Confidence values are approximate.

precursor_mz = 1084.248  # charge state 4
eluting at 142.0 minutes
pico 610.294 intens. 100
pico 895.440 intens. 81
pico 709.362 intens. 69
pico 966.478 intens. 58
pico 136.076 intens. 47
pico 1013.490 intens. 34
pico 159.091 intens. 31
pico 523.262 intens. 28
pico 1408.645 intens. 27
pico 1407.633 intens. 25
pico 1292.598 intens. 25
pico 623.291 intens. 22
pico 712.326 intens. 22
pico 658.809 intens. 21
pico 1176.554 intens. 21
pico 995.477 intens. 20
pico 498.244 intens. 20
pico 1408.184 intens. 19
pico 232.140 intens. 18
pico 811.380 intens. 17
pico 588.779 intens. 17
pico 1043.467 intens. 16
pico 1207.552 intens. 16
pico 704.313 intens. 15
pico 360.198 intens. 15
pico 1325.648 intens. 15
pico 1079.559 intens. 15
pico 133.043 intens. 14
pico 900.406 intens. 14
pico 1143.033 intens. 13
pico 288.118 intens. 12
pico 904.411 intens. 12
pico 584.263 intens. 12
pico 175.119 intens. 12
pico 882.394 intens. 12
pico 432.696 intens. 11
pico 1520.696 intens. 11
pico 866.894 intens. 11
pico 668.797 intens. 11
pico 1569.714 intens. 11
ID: TPQEGAQTSLYC(cam)ALTEGLESLSGSHFSDC(cam)QLAWVSYQGR
Match probability: 90%
Also possible: PTQEGAQTSLYC(cam)ALTEGLESLSGSHFSDC(cam)QLAWVSYQGR 10%
These differ by one swap of neighbours.
Elemental formula: C186H281N51O65S2
Calculated mass: 4332.9692 Da
Matched intensity: 73%
Bonds covered: 19 of 38
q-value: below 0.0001
Interpreted peaks (first sequence): 133.043 -> imm. C(cam) | 136.076 -> imm. Y | 159.091 -> imm. W | 175.119 -> y_1 | 232.140 -> y_2 | 288.118 -> TEG internal | 360.198 -> y_3 | 523.262 -> y_4 | 584.263 -> b_6 | 610.294 -> y_5 | 709.362 -> y_6 | 712.326 -> b_7 | 882.394 -> b_9-H2O | 895.440 -> y_7 | 900.406 -> b_9 | 966.478 -> y_8 | 995.477 -> b_10-H2O | 1013.490 -> b_10 | 1079.559 -> y_9 | 1143.033 -> y_20++ | 1176.554 -> b_11 | 1207.552 -> y_21++ | 1292.598 -> y_23++ | 1520.696 -> b_14 | 1569.714 -> y_13

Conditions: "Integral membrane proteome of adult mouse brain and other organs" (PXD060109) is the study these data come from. The analysed material came from Mus musculus. Peptides were generated by digestion with trypsin.